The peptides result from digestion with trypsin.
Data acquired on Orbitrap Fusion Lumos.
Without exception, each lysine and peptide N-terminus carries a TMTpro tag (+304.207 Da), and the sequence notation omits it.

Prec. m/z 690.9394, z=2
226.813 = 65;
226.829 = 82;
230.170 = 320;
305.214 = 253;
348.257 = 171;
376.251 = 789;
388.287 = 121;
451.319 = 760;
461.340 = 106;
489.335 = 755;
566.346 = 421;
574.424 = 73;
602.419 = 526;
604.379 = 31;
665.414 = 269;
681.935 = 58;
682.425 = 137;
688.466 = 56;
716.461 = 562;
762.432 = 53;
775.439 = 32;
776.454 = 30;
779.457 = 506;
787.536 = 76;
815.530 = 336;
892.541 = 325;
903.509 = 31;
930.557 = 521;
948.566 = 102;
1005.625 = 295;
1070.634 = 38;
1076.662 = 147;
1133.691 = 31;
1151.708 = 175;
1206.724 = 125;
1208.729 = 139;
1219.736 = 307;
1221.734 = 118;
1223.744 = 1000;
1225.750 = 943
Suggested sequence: ALLNVDK (confidence 99%)
Modified residues: only the fixed ones
Formula: C50[13C]14H111N11[15N]4O17
Backbone bonds with an ion: 6 of 6
Assigned peaks: 305.214 (whole tag), 348.257 (a_1), 376.251 (b_1), 451.319 (y_1), 461.340 (a_2), 489.335 (b_2), 566.346 (y_2), 574.424 (a_3), 602.419 (b_3), 665.414 (y_3), 681.935 (parent-H2O 2+), 682.425 (parent-NH3 2+), 688.466 (a_4), 716.461 (b_4), 762.432 (y_4-NH3), 779.457 (y_4), 787.536 (a_5), 815.530 (b_5), 892.541 (y_5), 930.557 (b_6), 1005.625 (y_6)